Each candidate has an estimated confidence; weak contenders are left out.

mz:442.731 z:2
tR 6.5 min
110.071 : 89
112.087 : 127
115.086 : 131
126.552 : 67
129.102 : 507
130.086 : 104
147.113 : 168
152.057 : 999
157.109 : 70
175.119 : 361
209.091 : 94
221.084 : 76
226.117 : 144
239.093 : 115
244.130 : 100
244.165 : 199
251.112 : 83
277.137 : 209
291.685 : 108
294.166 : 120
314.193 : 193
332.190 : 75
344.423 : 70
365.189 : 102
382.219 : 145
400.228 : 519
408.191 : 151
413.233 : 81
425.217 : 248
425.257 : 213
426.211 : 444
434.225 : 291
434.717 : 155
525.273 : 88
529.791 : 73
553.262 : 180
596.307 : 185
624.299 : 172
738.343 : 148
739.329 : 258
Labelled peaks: 110.071 [imm. H], 112.087 [imm. R-NH3], 129.102 [y1-H2O], 130.086 [y1-NH3], 147.113 [y1], 244.130 [y2-NH3], 277.137 [b4^2], 294.166 [b2], 332.190 [y3], 553.262 [b4], 596.307 [a5], 624.299 [b5], 738.343 [b6]
Candidate peptides: {"RHMQANK": 0.95}
PTMs: none
Calculated monoisotopic mass: 883.4447 Da
Matched intensity: 29%

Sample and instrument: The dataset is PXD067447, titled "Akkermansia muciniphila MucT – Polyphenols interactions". Species of origin: Akkermansia muciniphila ATCC BAA-835. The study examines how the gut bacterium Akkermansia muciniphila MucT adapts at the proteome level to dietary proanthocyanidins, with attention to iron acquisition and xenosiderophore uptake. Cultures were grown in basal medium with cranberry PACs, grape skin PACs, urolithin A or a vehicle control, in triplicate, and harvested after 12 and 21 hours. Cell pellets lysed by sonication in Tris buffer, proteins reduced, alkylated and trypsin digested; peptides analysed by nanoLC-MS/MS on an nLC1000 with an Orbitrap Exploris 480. Experimental condition: strain: MucT (ATCC BAA-835); material: cells; medium: basal medium; treatment: vehicle control; time: 12 h. Digestion was done with trypsin. Fragmentation was carried out by HCD, with Orbitrap Exploris 480 as the instrument.